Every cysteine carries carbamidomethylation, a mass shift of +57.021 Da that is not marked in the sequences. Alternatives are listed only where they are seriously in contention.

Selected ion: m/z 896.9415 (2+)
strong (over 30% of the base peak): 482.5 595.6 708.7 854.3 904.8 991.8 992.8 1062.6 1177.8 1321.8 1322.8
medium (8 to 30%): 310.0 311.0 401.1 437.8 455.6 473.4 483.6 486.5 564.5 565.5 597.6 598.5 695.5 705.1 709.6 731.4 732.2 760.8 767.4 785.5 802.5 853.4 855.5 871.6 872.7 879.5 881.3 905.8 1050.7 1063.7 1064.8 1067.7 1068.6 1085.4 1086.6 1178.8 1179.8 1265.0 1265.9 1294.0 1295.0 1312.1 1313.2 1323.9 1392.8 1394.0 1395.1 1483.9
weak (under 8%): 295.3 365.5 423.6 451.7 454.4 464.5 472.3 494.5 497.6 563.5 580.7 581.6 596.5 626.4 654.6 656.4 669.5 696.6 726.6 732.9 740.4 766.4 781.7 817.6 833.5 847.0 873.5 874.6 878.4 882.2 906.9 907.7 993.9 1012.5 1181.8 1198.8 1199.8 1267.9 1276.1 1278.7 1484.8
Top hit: TGNQAGSDASPVLLGDYK
ID confidence: high, 99%
Alternative assignments: none
Modifications: none
Chemical formula: C76H121N21O29
Calculated monoisotopic mass: 1791.8639 Da
Mass error: +2.5 ppm
Intensity explained: 60%
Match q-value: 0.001
Source protein: Secreted protein (SLIV_35580, A0ABN4E4M7)
Species: Streptomyces lividans
Precursor neutral mass: 1791.868 Da
Order not shown by the fragments: T1-Q4, P11-V12, G15-D16, Y17-K18
Matched peaks: b4 (401.1), b5-H2O (454.4), y4-H2O (464.5), b5 (472.3), y4 (482.5), y4 M+1 (483.6), y5 (595.6), y5 M+1 (596.5), y6 (708.7), b8 (731.4), b8 M+1 (732.2), b9-NH3 (785.5), b9 (802.5), b10-H2O (871.6), b10-NH3 (872.7), b10-NH3 M+1 (873.5), y8 (904.8), y8 M+1 (905.8), y9 (991.8), y9 M+1 (992.8), y10 (1062.6), y10 M+1 (1063.7), b12-H2O (1067.7), b12-NH3 (1068.6), y11 (1177.8), y11 M+1 (1178.8), b13-NH3 (1181.8), b13 (1198.8), y12 (1265.0), b14-H2O (1294.0), b14-H2O M+1 (1295.0), y13 (1321.8), y13 M+1 (1322.8), y14 (1392.8), y14 M+1 (1394.0), b16 (1483.9), b16 M+1 (1484.8)

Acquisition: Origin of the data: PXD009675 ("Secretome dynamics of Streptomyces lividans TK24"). In terms of species, the sample is from Streptomyces lividans TK24. The study follows how the secreted proteome of Streptomyces lividans TK24 changes with growth medium and growth phase. Cultures were grown in minimal medium, minimal medium with casamino acids, nutrient broth or phage medium. Culture supernatants were sampled in mid-log, late-log and stationary phase, with biological replicates. Recorded for this sample: strain: TK24; material: culture supernatant (secretome); medium: minimal medium; time: late-log exponential phase; method: in-solution digestion. Cleaved with trypsin. The data were collected using CID fragmentation. MS2 resolution: low (0.5 m/z tolerance).